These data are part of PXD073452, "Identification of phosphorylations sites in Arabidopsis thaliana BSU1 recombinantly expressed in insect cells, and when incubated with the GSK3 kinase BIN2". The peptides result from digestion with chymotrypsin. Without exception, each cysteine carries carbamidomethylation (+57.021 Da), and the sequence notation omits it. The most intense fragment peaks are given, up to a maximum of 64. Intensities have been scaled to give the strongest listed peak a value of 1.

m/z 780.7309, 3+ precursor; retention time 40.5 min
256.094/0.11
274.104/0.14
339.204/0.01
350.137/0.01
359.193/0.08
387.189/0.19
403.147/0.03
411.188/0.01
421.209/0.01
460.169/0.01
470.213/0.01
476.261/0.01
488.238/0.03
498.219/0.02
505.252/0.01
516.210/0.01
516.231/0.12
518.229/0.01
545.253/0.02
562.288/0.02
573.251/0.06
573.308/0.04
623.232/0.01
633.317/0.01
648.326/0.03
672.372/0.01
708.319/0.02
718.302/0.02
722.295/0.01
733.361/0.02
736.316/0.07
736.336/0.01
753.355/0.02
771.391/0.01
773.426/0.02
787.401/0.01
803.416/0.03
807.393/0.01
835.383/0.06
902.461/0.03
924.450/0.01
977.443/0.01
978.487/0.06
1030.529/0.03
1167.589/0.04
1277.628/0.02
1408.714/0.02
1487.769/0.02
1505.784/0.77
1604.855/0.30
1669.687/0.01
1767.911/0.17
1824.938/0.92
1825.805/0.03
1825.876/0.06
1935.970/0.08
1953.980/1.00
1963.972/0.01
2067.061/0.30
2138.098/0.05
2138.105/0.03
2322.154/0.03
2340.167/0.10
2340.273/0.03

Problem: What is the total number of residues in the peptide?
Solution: Residues: 23.

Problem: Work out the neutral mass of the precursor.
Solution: 2339.171 Da, the result of (m/z minus 1.00728) times 3.

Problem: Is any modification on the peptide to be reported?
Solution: Modifications to report: none.

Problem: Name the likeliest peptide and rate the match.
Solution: DSAIEGYVPLQHGAETVGNRGGL [confident, 99%]

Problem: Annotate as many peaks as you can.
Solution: 256.09 is b3-H2O; 274.10 is b3; 339.20 is int. PLQ; 350.14 is int. EGY; 359.19 is a4; 387.19 is b4; 476.26 is int. PLQH; 488.24 is a5; 498.22 is b5-H2O; 516.23 is b5; 545.25 is a6; 573.25 is b6; 573.31 is y6; 648.33 is y13++; 672.37 is y7; 708.32 is a7; 718.30 is b7-H2O; 736.32 is b7; 773.43 is y8; 807.39 is a8; 835.38 is b8; 902.46 is y9; 1030.53 is y11; 1167.59 is y12; 1277.63 is y13-H2O; 1408.71 is y14; 1487.77 is y15-H2O; 1505.78 is y15; 1604.86 is y16; 1767.91 is y17; 1824.94 is y18; 1935.97 is y19-H2O; 1953.98 is y19; 2067.06 is y20; 2138.10 is y21; 2340.17 is prec

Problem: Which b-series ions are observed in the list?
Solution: b3, b4, b5, b6, b7 and b8.

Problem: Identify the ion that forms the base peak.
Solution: For m/z 1953.980, the assignment is y19: the last 19 residues (EGYVPLQHGAETVGNRGGL), charge 1+.

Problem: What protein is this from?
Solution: Serine/threonine-protein phosphatase BSU1 (BSU1, Q9LR78), residues 417 to 439 (other genes whose proteins hold it: 2).